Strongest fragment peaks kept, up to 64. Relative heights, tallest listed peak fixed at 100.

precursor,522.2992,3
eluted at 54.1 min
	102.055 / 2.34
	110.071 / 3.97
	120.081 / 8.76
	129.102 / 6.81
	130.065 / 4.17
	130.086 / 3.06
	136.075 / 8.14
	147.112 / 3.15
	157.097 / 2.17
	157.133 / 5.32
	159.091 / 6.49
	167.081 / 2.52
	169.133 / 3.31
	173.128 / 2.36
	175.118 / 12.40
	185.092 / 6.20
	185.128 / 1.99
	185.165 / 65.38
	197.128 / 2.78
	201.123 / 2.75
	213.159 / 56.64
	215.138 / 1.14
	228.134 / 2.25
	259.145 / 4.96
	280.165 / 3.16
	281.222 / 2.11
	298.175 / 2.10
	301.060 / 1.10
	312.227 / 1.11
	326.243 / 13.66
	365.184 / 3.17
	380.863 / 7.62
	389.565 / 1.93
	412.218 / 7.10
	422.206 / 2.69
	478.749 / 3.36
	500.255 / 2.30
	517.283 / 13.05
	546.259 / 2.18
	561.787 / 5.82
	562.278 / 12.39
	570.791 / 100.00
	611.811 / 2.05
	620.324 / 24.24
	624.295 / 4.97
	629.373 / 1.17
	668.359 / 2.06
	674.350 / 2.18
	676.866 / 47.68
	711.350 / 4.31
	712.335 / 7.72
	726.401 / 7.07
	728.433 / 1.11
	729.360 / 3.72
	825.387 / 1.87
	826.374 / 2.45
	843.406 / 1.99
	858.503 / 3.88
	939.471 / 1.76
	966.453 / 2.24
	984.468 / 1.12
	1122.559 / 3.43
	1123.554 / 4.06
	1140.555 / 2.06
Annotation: y10^2+ 570.791, a2 185.165, b2 213.159, y12^2+ 676.866, y11^2+ 620.324, b3 326.243, y4 517.283, y1 175.118, y10-NH3^2+ 562.278, y6-NH3 712.335, int. PSLN 412.218, y13^2+ 726.401, int. PS 185.092, y10-H2O^2+ 561.787, int. PSLNPD 624.295, y4^2+ 259.145, y6-H2O 711.350, y10-NH3 1123.554, y6 729.360, y10-H2O 1122.559, y8^2+ 478.749, int. VP-CO 169.133, y6^2+ 365.184, int. PSL-H2O 280.165, int. VP 197.128, int. SL 201.123, y7^2+ 422.206, int. PS-H2O 167.081, y7-NH3 826.374, int. SL-CO 173.128, immonium E 102.055, y4-NH3 500.255, int. LN 228.134, int. PS-CO 157.097, int. PSL 298.175, y12-NH3^2+ 668.359, y11-NH3^2+ 611.811, y7 843.406, y7-H2O 825.387, y8-NH3 939.471, int. VIV 312.227
Best match: IVIVPSLNPDGRER
Chance of being right: 99%
Modifications: none; Monoisotopic mass: 1563.8733 Da; Bonds covered: 9 of 13; Neutral mass: 1563.876 Da; Order not fixed by the main ion series: P5-S6, P9-D10, G11-E13

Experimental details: Species: Homo sapiens. The sample: material: ejaculated spermatozoa. enzyme=trypsin. Ion dissociation was performed by HCD.